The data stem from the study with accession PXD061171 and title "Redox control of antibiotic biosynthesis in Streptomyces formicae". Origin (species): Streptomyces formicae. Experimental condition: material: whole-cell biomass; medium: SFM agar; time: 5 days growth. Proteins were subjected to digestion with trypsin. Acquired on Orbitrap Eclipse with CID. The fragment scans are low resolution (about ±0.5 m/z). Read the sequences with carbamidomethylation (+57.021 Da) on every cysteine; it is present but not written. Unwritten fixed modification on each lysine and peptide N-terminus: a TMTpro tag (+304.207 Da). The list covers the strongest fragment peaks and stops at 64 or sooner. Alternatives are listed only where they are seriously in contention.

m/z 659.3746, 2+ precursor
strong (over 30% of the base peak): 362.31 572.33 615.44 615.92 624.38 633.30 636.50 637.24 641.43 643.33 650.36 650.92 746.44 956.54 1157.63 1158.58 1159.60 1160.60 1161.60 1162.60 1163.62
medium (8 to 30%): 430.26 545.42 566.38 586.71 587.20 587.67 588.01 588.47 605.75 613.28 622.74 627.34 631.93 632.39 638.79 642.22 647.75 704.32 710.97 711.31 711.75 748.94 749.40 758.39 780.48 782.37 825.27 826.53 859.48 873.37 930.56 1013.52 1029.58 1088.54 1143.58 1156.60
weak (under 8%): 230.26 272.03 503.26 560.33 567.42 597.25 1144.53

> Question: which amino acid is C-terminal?
Arginine, written R.

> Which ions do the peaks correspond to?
{"y5": 572.33, "y7": 758.39, "y8++": 430.26, "y9": 956.54, "b1": 362.31, "b3": 560.33, "b5": 746.44, "b7": 930.56, "b8": 1029.58, "b9": 1143.58, "y2-NH3": 272.03, "y8 or b6": 859.48, "p-H2O++": 650.36, "b9 isotope": 1144.53}

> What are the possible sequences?
GPTGEIAVNR, 99%

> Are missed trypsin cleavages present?
There are none.

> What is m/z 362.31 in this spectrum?
The signal at m/z 362.31 corresponds to b1, namely the first residue (G), charge 1+.